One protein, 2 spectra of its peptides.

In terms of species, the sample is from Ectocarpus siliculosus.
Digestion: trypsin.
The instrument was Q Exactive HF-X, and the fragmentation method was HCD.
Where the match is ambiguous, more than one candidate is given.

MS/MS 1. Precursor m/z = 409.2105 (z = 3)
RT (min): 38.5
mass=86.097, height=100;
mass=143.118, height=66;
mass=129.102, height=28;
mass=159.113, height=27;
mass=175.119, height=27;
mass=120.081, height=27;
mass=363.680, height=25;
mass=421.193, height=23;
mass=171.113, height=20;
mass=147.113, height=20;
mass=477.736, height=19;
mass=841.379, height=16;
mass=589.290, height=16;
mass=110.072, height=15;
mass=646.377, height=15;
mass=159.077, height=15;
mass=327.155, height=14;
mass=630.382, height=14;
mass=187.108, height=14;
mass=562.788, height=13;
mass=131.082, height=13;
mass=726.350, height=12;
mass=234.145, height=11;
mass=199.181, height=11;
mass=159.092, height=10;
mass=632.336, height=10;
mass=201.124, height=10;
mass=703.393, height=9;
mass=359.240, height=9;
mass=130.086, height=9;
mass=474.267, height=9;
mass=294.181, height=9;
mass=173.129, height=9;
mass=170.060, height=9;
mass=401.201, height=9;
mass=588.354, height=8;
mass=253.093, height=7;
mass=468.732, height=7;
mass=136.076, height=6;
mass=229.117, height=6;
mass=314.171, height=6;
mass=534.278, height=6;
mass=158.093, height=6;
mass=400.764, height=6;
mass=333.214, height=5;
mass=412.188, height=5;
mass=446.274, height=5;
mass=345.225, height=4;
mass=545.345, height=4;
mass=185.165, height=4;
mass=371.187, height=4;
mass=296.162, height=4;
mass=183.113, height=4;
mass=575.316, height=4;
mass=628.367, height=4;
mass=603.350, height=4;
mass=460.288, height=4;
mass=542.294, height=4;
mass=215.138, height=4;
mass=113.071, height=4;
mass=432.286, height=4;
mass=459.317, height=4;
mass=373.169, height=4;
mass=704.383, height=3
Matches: {"TGLIDHDDLAR": 0.99}
Fragment assignments:
imm L/I	86.097
imm H	110.072
a2	131.082
internal GL-CO	143.118
y1-NH3	158.093
b2	159.077
internal GL	171.113
y1	175.119
internal ID-CO	201.124
internal ID	229.117
internal DH	253.093
y3	359.240
y6^2	363.680
y7-H2O^2	412.188
y7^2	421.193
y8-H2O^2	468.732
y4	474.267
y8^2	477.736
y9^2	534.278
y10^2	562.788
y5	589.290
y6	726.350
y7	841.379

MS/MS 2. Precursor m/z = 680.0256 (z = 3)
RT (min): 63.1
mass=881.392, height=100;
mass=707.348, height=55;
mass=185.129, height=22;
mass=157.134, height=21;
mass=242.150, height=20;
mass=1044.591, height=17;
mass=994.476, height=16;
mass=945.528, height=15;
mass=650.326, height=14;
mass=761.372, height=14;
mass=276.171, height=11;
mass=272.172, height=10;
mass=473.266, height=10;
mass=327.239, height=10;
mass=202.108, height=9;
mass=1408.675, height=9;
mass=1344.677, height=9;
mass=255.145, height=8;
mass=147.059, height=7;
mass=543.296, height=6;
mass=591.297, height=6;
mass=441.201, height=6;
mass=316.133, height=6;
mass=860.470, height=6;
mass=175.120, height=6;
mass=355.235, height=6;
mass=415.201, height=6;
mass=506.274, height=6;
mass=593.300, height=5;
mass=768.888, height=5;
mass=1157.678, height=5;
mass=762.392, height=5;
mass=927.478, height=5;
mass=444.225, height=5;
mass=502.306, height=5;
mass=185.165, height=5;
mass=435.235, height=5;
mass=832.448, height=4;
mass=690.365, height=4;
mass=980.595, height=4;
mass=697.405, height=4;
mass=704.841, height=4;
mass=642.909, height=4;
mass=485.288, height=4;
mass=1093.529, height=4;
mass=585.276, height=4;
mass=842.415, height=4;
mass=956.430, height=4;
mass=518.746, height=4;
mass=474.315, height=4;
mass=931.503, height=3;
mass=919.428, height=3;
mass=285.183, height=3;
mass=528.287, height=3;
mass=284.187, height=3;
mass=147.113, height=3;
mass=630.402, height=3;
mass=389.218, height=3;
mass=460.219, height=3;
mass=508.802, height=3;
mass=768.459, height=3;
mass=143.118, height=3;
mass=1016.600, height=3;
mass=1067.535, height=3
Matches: {"LAGLFKPAM[Oxidation]VIC[Propionamide]GGSAYPR": 0.85, "LAGLFKP[Oxidation]AMVIC[Propionamide]GGSAYPR": 0.05}
Fragment assignments under the best match:
a2	157.134
y1	175.120
b2	185.129
b3	242.150
y2-NH3	255.145
y2	272.172
internal FK	276.171
internal PAM[Oxidation]	316.133
a4	327.239
b4	355.235
internal AGLF	389.218
internal PAM[Oxidation]V	415.201
y3	435.235
y8^2	441.201
internal KPAM[Oxidation]	444.225
b9^2	473.266
b5	502.306
y4	506.274
internal PAM[Oxidation]VI	528.287
y5	593.300
b6	630.402
y6	650.326
y13^2	704.841
y7	707.348
y14^2	768.888
y15^2	842.415
y8	881.392
y17^2	927.478
b9	945.528
b10-CH4SO	980.595
y9	994.476
a10	1016.600
b10	1044.591
b11	1157.678
y13-CH4SO	1344.677
y13	1408.675

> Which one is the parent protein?
Serine hydroxymethyltransferase (SHMT2, D8LFD6).

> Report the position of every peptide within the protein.
TGLIDHDDLAR (174-184), LAGLFKPAMVICGGSAYPR (185-203).

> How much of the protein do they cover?
6%, that is 30 of 471 residues.